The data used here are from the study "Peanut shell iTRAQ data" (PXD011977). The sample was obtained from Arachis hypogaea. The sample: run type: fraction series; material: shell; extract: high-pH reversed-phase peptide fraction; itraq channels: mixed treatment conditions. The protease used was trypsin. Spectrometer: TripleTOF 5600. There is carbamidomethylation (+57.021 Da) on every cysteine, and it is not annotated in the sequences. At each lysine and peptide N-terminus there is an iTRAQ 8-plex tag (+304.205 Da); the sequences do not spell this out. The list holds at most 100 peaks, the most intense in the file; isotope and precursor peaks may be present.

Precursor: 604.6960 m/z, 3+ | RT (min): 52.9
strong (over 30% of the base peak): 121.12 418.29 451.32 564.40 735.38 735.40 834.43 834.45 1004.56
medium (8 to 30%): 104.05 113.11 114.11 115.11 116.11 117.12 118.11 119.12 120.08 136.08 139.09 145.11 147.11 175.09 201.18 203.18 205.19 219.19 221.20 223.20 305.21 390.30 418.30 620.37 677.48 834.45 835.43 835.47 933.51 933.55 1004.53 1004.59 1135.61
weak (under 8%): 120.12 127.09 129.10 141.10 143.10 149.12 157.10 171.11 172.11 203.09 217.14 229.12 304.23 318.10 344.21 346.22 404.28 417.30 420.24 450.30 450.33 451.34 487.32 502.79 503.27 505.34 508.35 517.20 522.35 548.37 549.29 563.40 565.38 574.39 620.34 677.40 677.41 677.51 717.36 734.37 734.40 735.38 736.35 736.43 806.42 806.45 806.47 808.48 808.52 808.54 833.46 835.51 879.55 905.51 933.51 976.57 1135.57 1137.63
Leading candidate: ISDDVVAMLLK - almost certain
Modifications: only the fixed ones
Error: -1.4 ppm
Share of listed intensity explained: 51%
Bonds covered: 10 of 10
Species: Arachis hypogaea
Neutral mass: 1811.066 Da
Order not fixed by the main ion series: none
Labelled peaks: 735.38 b4; 834.45 b5; 451.32 y1; 121.12 reporter; 564.40 y2; 1004.56 b7; 418.30 b1; 119.12 reporter; 117.12 reporter; 305.21 intact tag; 118.11 reporter; 115.11 reporter; 113.11 reporter; 114.11 reporter; 677.48 y3; 116.11 reporter; 104.05 immonium M; 390.30 a1; 1135.61 b8; 505.34 b2; 879.55 y5; 933.51 b6; 806.45 a5; 620.34 b3; 171.11 int VA; 487.32 b2-H2O; 808.52 y4; 717.36 b4-H2O